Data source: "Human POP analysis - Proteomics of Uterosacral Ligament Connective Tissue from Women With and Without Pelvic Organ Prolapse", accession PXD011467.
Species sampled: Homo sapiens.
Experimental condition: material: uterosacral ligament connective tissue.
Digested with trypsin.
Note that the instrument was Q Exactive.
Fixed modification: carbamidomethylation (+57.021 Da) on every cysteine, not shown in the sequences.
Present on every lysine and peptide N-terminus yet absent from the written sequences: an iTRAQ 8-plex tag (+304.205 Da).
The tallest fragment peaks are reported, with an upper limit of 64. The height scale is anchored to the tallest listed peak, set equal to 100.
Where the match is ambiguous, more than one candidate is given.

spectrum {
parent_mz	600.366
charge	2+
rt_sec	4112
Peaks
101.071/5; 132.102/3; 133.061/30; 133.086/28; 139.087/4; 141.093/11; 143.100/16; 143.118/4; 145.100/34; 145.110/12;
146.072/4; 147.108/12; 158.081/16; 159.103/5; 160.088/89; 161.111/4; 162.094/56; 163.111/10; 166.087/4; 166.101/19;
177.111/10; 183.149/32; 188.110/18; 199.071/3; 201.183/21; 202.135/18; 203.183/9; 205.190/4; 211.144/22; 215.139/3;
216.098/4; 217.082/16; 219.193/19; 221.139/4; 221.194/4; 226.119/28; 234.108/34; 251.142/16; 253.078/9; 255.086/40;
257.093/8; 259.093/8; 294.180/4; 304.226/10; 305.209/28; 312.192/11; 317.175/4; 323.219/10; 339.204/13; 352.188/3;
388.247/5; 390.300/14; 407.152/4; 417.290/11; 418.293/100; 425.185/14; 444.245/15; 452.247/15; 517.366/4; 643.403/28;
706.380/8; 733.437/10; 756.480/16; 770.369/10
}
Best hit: LPQLPITN
How sure: probable
Modifications: only the fixed ones
Molecular formula: C48[13C]7H94N13[15N]O15
Monoisotopic mass: 1198.7228 Da
Matched intensity: 31%
Bonds covered: 5 of 7
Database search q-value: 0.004
Protein match: Filamin-A (FLNA, P21333)
Position in protein: 180-187
Taxon: Homo sapiens
Termini: one end was not made by the enzyme
Order not fixed by the main ion series: P2-Q3, P5-I6
Fragment matches: 101.071 is Q immonium | 133.061 is y1 | 216.098 is y2-18 | 217.082 is y2-17 | 234.108 is y2 | 294.180 is internal PIT-18 | 305.209 is cleaved tag | 312.192 is internal PIT | 339.204 is internal PQL | 390.300 is a1 | 418.293 is b1 | 444.245 is y4 | 643.403 is b3 | 756.480 is b4